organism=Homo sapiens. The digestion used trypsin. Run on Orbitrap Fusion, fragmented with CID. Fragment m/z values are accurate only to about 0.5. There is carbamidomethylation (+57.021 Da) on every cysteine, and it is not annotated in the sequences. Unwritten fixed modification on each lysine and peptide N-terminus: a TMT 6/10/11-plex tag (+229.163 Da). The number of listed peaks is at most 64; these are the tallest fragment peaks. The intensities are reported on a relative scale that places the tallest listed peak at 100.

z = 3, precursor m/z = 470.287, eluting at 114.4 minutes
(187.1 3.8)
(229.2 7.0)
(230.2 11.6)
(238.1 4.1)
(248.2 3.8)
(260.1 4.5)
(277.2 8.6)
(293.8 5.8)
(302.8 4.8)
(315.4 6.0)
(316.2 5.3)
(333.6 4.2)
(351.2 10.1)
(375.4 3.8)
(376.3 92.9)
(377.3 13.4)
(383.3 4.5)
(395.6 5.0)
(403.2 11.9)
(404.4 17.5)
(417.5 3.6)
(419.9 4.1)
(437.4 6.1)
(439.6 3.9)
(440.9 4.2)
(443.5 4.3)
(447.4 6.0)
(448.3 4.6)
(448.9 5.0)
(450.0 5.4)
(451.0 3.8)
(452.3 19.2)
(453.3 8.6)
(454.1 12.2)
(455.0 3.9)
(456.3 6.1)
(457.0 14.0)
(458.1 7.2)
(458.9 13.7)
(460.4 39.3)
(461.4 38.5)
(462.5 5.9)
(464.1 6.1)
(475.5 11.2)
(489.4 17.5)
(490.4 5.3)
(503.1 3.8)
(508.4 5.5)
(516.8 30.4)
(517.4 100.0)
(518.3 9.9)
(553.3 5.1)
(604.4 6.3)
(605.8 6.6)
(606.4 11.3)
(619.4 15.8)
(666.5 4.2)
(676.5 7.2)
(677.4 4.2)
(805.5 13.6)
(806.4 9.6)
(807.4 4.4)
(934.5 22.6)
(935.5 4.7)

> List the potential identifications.
FLDDSILK (99%)

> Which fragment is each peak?
376.3 -> y1, 460.4 -> y6²⁺, 516.8 -> y7²⁺, 404.4 -> b5²⁺, 489.4 -> y2, 403.2 -> y5²⁺

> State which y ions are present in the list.
y1, y2, y5, y6 and y7.

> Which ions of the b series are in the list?
b5.